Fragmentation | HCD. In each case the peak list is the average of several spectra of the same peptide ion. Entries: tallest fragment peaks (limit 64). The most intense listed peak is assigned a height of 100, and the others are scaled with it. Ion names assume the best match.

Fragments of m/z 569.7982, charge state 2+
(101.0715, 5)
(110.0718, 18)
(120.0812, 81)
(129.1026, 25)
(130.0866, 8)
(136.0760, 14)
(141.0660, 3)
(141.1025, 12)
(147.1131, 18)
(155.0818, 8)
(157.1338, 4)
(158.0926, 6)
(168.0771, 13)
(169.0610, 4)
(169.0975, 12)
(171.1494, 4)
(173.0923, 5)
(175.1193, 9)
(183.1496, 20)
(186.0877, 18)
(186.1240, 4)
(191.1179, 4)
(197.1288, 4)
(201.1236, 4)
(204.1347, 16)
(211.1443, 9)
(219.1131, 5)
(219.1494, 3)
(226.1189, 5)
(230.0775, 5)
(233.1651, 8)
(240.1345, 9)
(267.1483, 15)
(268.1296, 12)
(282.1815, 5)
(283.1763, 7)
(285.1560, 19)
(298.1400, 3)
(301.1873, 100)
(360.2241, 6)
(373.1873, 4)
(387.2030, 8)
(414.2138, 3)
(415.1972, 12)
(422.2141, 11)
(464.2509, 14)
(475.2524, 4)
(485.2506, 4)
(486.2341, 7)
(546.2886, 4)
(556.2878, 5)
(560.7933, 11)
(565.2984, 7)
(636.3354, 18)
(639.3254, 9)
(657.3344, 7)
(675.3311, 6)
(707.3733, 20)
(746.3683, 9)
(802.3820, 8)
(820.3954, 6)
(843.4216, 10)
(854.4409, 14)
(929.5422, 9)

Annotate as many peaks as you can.
147.1131 y1, 204.1347 y2, 301.1873 y3, 464.2509 y4, 565.2984 y5, 636.3354 y6, 707.3733 y7, 854.4409 y8, 186.0877 b2, 285.1560 b3, 129.1026 y1-H2O, 130.0866 y1-NH3, 186.1240 y2-H2O, 283.1763 y3-H2O, 168.0771 b2-H2O, 169.0610 b2-NH3, 267.1483 b3-H2O, 268.1296 b3-NH3, 414.2138 b4-H2O, 415.1972 b4-NH3, 485.2506 b5-H2O, 486.2341 b5-NH3, 556.2878 b6-H2O, 657.3344 b7-H2O, 820.3954 b8-H2O, 101.0715 a1, 158.0926 a2, 560.7933 parent-H2O²⁺, 155.0818 internal PG, 173.0923 internal AT, 191.1179 internal FA-CO, 219.1131 internal FA, 120.0812 imm(F), 136.0760 imm(Y)

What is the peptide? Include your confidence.
QGVFAATYPGK
How sure: 99%

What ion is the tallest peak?
Assignment for m/z 301.1873: y3, i.e. the last 3 residues (PGK), charge 1+.

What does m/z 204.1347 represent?
m/z 204.1347 is due to y2, that is, the last 2 residues (GK), charge 1+.

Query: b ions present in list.
b2 and b3.

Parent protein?
Acetolactate synthase isozyme 1 large subunit (ilvB, P08142), residues 487 to 497.